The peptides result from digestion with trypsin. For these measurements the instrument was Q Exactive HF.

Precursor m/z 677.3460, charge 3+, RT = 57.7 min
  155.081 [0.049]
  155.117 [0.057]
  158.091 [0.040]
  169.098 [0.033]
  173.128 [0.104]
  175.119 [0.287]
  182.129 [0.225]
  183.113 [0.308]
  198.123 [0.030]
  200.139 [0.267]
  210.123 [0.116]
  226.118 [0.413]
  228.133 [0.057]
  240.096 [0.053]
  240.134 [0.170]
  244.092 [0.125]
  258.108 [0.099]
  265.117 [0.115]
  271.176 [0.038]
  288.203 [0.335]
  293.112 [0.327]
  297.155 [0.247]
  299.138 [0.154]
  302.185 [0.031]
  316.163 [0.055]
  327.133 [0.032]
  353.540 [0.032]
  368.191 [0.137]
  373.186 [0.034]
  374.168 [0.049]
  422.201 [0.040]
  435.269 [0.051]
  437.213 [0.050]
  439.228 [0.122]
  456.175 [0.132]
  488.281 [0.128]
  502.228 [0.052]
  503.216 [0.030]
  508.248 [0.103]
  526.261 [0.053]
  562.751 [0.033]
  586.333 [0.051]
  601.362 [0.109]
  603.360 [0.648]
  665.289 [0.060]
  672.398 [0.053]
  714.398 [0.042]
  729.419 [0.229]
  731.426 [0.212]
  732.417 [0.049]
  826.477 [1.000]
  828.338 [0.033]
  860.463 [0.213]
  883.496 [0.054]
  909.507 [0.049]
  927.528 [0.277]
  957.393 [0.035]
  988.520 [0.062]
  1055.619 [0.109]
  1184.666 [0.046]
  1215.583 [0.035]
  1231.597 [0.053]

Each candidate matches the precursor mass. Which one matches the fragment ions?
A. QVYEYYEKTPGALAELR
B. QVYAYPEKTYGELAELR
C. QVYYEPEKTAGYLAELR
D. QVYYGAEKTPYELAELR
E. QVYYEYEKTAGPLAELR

Option A, QVYEYYEKTPGALAELR. Totals of matched b and y ions: 11 for A, 5 for B, 5 for C, 5 for D and 9 for E.

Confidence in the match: 99%
Fragment matches:
- 175.12: y(1)
- 288.20: y(2)
- 488.28: y(4)
- 601.36: y(5)
- 672.40: y(6)
- 729.42: y(7)
- 826.48: y(8)
- 927.53: y(9)
- 1055.62: y(10)
- 1184.67: y(11)
- 228.13: b(2)
- 158.09: y(1)-NH3
- 271.18: y(2)-NH3
- 909.51: y(9)-H2O
- 210.12: b(2)-H2O
- 373.19: b(3)-H2O
- 374.17: b(3)-NH3
- 502.23: b(4)-H2O
- 503.22: b(4)-NH3
- 665.29: b(5)-H2O
- 957.39: b(7)-H2O
- 200.14: a(2)
- 155.08: int PG
- 226.12: int PGA
- 265.12: int YE-CO
- 293.11: int YE
- 299.14: int YY-CO
- 327.13: int YY
- 456.18: int YEY